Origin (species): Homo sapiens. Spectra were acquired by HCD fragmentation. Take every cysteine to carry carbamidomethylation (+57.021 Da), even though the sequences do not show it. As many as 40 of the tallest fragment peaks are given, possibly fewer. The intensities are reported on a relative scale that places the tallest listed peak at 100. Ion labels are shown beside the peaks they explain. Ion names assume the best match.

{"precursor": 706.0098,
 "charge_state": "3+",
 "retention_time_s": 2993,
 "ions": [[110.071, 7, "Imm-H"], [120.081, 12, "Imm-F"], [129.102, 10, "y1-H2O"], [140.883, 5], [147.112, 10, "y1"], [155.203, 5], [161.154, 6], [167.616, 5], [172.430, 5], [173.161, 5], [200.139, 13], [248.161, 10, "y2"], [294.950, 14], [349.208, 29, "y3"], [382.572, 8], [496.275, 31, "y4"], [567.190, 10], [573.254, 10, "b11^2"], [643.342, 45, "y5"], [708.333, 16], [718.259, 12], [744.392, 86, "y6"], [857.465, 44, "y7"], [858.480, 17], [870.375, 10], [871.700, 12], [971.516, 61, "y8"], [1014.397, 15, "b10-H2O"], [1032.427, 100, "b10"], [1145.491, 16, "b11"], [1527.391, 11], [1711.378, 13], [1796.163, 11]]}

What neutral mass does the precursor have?
It comes to 2115.008 Da, via (m/z − 1.00728) × 3.

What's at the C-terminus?
K, lysine.

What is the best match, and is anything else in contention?
GGTVYHDMGNINLTFFTTK
Chance of being right: 99%